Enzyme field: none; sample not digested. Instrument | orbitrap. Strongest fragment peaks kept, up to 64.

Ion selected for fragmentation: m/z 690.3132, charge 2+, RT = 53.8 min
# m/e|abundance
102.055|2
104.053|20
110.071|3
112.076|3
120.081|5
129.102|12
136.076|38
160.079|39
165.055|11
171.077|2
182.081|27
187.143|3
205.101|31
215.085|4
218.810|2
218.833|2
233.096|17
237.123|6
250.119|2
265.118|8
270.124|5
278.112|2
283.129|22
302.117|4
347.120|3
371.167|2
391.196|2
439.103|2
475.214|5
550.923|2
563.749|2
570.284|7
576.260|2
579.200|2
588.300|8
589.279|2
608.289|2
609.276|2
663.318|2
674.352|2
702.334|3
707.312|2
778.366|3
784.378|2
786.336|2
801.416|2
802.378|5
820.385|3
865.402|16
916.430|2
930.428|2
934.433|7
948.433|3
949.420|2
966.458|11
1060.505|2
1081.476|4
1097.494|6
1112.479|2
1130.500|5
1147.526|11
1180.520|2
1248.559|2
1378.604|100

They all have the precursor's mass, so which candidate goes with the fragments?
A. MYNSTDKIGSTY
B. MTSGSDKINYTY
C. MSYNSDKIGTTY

Answer: B, MTSGSDKINYTY.

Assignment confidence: confident
Matched peaks:
104.053 → imm(M)
136.076 → imm(Y)
182.081 → y1
205.101 → a2
215.085 → b2-H2O
233.096 → b2
250.119 → internal-NY-CO
265.118 → y2-H2O
278.112 → internal-NY
283.129 → y2
302.117 → b3-H2O
347.120 → internal-SGSD
391.196 → internal-INY
579.200 → b6
707.312 → b7
784.378 → y6-NH3
801.416 → y6
802.378 → b8-H2O
820.385 → b8
916.430 → y7
934.433 → b9
1060.505 → y9
1097.494 → b10
1130.500 → y10-NH3
1147.526 → y10
1180.520 → b11-H2O
1248.559 → y11